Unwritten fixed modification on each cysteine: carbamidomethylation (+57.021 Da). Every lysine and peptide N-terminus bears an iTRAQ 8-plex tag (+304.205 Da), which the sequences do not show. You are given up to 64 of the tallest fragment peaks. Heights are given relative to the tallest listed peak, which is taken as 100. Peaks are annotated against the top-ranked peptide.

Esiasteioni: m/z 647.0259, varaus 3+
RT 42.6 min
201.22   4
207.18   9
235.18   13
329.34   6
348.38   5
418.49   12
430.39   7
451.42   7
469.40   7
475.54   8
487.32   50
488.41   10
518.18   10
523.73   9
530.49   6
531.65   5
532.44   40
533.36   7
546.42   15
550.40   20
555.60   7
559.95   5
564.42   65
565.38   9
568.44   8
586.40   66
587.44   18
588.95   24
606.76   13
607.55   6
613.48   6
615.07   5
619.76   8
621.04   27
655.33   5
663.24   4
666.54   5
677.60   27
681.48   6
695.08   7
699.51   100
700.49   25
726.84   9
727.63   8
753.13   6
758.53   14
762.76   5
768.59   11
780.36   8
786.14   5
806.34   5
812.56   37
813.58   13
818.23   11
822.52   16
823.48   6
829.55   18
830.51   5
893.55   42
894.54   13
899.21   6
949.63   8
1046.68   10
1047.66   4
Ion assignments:
| m/z | ion |
|---|---|
| 329.34 | y(3) |
| 430.39 | y(4) |
| 487.32 | y(5) |
| 586.40 | y(6) |
| 699.51 | y(7) |
| 812.56 | y(8) |
| 949.63 | y(9) |
| 475.54 | y(9)(2+) |
| 1046.68 | y(10) |
| 523.73 | y(10)(2+) |
| 418.49 | b(1) |
| 546.42 | b(2) |
| 822.52 | b(4) |
| 893.55 | b(5) |
| 564.42 | b(7)(2+) |
| 621.04 | b(8)(2+) |
| 677.60 | b(9)(2+) |
| 726.84 | b(10)(2+) |
| 469.40 | y(5)-H2O |
| 568.44 | y(6)-H2O |
| 681.48 | y(7)-H2O |
| 550.40 | y(11)-H2O(2+) |
| 488.41 | y(5) isotope |
| 587.44 | y(6) isotope |
| 700.49 | y(7) isotope |
| 813.58 | y(8) isotope |
| 823.48 | b(4) isotope |
| 894.54 | b(5) isotope |
| 1047.66 | y(10) isotope |
Peptide call: LQM[Oxidation]EAPHIIVGTPGR
P(correct): 0.99
Molecular formula: C78[13C]7H143N24[15N]O24S
Monoisotopic mass: 1938.0664 Da
Mass error: -5.4 ppm
Backbone bonds with an ion: 11 of 14

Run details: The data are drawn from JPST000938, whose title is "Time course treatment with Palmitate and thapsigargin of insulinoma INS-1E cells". Sample species: Rattus rattus. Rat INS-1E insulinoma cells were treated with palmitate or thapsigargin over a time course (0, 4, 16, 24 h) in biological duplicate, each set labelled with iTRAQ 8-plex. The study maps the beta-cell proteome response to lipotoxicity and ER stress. Sample conditions: material: INS-1E insulinoma cells; strain: INS-1E. The sample was digested using trypsin. Run on LTQ Orbitrap Velos, fragmented with CID. The fragment scans are low resolution (about ±0.5 m/z).